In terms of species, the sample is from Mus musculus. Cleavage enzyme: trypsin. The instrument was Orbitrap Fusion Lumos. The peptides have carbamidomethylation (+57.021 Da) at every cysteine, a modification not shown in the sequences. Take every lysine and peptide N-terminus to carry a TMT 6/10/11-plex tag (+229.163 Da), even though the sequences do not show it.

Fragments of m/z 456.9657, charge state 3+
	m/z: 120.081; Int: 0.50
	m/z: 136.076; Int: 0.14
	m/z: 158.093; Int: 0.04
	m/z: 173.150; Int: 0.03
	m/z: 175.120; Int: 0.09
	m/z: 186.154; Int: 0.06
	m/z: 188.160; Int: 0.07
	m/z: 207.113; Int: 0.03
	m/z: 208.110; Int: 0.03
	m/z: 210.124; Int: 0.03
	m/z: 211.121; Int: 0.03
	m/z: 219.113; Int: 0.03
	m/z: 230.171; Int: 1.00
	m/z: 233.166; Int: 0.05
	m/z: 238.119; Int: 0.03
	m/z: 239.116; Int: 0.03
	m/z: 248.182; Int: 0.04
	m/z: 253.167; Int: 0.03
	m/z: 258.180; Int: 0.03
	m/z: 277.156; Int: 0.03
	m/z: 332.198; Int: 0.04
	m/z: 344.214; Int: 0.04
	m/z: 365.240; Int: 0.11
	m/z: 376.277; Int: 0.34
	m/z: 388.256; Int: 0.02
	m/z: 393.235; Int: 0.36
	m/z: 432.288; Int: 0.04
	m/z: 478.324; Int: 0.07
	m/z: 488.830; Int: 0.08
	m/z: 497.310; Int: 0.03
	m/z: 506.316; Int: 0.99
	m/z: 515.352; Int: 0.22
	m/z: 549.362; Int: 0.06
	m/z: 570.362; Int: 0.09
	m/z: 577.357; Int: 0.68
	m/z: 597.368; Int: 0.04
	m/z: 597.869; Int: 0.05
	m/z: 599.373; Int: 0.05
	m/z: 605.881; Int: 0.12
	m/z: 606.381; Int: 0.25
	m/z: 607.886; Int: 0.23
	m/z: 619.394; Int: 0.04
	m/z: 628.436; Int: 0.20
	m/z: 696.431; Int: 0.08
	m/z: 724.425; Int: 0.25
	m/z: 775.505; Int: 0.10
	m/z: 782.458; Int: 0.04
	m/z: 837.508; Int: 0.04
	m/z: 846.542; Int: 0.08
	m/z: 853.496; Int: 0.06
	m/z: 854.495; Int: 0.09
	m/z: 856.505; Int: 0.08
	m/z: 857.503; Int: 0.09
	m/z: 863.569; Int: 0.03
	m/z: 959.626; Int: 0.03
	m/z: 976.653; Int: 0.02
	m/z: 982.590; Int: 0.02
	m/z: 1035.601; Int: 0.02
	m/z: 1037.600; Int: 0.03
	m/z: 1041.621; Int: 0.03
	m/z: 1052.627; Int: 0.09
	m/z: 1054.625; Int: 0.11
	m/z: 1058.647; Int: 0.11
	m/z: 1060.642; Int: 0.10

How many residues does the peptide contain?
Residue count: 7.

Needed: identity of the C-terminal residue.
K, lysine.

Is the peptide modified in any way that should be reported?
Modifications to report: none.

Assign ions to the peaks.
y1 (376.277) | y5 (863.569) | y5(2+) (432.288) | y6 (976.653) | y6(2+) (488.830) | b1 (393.235) | b2 (506.316) | b3 (577.357) | b4 (724.425) | b5 (837.508) | b6(2+) (497.310) | y2-NH3 (515.352) | y2-NH3(2+) (258.180) | y3-NH3 (628.436) | y4-NH3 (775.505) | y4-NH3(2+) (388.256) | y5-NH3 (846.542) | y6-NH3 (959.626) | a1 (365.240) | a2 (478.324) | a3 (549.362) | a4 (696.431) | internal AF (219.113) | internal LAF (332.198) | immonium F (120.081) | immonium Y (136.076) | whole tag (230.171)

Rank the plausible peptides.
YLAFLRK
Certainty: near certain, 99%

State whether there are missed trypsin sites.
1; cleavage was missed after R6.

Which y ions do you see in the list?
y1, y5 and y6.

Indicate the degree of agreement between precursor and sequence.
Calc. m/z 456.9638, error +4.2 ppm.